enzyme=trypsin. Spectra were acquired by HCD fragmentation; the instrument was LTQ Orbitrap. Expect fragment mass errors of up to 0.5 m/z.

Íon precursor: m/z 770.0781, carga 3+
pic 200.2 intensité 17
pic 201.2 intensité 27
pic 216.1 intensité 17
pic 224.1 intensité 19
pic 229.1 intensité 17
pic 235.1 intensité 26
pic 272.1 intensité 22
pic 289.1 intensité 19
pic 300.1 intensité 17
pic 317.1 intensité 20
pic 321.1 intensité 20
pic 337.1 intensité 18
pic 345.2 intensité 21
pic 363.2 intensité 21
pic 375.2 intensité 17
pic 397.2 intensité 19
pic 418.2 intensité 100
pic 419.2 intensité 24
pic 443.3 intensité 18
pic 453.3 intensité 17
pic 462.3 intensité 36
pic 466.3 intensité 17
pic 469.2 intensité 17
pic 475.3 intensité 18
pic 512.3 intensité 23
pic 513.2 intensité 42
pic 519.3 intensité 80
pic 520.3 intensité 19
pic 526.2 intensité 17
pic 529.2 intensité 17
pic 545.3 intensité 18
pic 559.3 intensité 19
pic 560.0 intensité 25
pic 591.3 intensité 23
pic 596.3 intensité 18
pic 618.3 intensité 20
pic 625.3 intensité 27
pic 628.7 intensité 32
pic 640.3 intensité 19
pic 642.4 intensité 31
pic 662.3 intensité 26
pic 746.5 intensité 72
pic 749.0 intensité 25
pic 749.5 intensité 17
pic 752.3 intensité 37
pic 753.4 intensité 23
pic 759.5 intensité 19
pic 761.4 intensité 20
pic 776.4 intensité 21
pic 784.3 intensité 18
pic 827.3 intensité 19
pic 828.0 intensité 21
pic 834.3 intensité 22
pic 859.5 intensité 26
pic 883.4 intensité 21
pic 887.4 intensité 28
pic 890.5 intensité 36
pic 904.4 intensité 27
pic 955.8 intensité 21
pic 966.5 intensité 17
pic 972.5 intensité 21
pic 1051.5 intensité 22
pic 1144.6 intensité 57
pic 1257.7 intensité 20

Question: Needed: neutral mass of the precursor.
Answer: By the relation M = (m/z − 1.00728) × 3, M is 2307.212 Da.

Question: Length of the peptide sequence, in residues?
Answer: It contains 21 residues.

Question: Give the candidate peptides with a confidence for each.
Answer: KAYVEANQM[Oxidation]LGDLIKVTPSSK
Posterior probability: 99%
Lower-ranked matches: -

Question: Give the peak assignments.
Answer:
m/z 200.2: b(2)
m/z 216.1: y(2)-H2O
m/z 321.1: y(3)
m/z 345.2: b(3)-H2O
m/z 363.2: b(3)
m/z 418.2: y(4)
m/z 419.2: y(4) 13C
m/z 462.3: b(4)
m/z 469.2: y(13)(3+)
m/z 519.3: y(5)
m/z 520.3: y(5) 13C
m/z 526.2: b(9)(2+)
m/z 591.3: b(5)
m/z 618.3: y(6)
m/z 662.3: b(6)
m/z 746.5: y(7)
m/z 776.4: b(7)
m/z 859.5: y(8)
m/z 887.4: b(8)-NH3
m/z 904.4: b(8)
m/z 972.5: y(9)
m/z 1051.5: b(9)
m/z 1144.6: y(11)
m/z 1257.7: y(12)